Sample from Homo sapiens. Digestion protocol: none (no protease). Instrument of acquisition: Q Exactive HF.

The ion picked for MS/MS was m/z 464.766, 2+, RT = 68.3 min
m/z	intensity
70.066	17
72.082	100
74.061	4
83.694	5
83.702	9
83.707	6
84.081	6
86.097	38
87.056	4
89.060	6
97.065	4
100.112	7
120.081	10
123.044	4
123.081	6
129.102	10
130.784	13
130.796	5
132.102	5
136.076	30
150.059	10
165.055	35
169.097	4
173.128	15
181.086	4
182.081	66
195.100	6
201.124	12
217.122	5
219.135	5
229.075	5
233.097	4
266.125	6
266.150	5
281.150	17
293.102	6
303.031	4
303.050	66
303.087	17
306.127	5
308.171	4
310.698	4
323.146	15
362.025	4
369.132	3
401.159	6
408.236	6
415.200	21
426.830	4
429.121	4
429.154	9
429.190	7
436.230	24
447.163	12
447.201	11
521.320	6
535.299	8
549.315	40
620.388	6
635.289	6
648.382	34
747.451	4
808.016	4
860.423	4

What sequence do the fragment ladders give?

Precursor: m/z 464.766; charge: 2+; neutral mass: 927.517 Da.

Take a proton (1.007) as the start and read the b series from the N-terminus:
b 266.125: +265.118 = tentatively H + Q, order unknown
b 323.146: +57.021 = G
b 436.230: +113.084 = L/I
b 549.315: +113.085 = L/I
b 648.382: +99.067 = V
b 747.451: +99.069 = V
Difference between MH+ less water and the last b ion: 163.06 = Y

These steps get as far as [gap 265.118]GLLVVY, leaving the gaps open. L = Leu or Ile.

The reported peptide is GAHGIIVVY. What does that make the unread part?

265.118 Da is GAH, whose residues add up to 265.117.
Peptide mass: 927.518 Da (calculated).

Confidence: firm
Peak annotations: y1 = 182.081, y2 = 281.150, b3 = 266.125, b4 = 323.146, b5 = 436.230, b6 = 549.315, b7 = 648.382, b8 = 747.451, a5 = 408.236, a6 = 521.320, a7 = 620.388, int(HGI) = 308.171, imm(V) = 72.082, imm(L/I) = 86.097, imm(Y) = 136.076